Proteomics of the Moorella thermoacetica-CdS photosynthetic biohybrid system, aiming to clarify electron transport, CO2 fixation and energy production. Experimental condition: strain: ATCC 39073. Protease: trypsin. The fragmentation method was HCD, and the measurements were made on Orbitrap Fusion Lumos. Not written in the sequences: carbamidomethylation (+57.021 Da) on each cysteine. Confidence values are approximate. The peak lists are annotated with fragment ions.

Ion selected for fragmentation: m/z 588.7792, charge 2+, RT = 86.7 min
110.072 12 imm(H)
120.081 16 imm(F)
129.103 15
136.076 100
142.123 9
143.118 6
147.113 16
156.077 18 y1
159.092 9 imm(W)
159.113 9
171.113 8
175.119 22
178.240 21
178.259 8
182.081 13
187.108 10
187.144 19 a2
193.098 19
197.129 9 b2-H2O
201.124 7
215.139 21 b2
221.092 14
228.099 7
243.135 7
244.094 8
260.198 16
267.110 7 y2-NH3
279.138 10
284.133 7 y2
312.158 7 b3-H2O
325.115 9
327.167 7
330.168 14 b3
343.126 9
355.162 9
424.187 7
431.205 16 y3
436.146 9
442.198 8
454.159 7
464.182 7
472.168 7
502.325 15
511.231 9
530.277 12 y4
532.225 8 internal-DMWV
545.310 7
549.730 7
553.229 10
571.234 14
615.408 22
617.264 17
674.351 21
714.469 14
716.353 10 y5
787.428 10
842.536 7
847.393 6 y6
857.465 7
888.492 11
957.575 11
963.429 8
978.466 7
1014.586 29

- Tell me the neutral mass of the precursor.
  The value is 1175.544 Da, the product of (m/z − 1.00728) and 2.

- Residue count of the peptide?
  Residues: 9.

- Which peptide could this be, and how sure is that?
  * ITDMWVFQH | 99%

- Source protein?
  Acetyl-CoA carboxylase, biotin carboxyl carrier protein (Moth_1525, Q2RIA5), residues 312 to 320; the same sequence is also encoded elsewhere (other genes: 1).

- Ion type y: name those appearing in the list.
  y1, y2, y3, y4, y5 and y6.